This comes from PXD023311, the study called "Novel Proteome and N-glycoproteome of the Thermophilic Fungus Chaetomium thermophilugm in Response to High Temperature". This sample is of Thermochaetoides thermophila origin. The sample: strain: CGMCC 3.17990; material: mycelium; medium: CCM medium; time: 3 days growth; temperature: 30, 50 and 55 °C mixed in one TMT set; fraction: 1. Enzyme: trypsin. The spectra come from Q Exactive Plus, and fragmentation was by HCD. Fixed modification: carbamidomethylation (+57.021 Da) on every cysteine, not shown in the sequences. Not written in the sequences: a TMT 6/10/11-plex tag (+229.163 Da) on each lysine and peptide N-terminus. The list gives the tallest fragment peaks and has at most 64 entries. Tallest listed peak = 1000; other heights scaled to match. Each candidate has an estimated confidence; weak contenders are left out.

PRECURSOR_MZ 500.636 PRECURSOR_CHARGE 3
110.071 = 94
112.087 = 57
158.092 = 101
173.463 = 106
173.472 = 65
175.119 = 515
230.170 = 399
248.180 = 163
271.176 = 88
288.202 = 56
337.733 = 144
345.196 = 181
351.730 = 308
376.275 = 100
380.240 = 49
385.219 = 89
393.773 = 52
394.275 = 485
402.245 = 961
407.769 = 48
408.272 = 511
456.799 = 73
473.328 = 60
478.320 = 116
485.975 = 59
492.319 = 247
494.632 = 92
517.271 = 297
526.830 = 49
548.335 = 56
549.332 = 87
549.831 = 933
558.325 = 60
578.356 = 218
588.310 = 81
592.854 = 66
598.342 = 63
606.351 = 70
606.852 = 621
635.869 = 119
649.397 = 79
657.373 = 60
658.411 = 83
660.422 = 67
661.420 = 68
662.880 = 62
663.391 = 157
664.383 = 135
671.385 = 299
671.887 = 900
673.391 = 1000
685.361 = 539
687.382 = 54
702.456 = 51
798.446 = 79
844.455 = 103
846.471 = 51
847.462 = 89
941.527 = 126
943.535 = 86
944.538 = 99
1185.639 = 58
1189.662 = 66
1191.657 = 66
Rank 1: DKIPAN[Deamidated]NLR (0.99)
Modifications: deamidation on N6
Intensity explained: 55%
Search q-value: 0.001
Measured neutral mass: 1498.886 Da
Fragment ions: y(1) +R (175.119) | y(2) +L (288.202) | y(3) +N (402.245) | y(4) +N[Deamidated] (517.271) | y(5) +A (588.310) | y(6) +P (685.361) | y(7) +I (798.446) | y(8) 2+ +K (578.356) | b(1) +D (345.196) | b(2) +K (702.456) | b(2) 2+ (351.730) | b(3) 2+ +I (408.272) | b(4) 2+ +P (456.799) | b(5) 2+ +A (492.319) | b(6) 2+ +N[Deamidated] (549.831) | b(7) 2+ +N (606.852) | b(8) 2+ +L (663.391) | y(1)-NH3 (158.092) | y(2)-NH3 (271.176) | y(3)-NH3 (385.219) | b(7)-NH3 2+ (598.342) | prec-H2O 3+ (494.632) | R-NH3 immonium (112.087) | cleaved tag (230.170)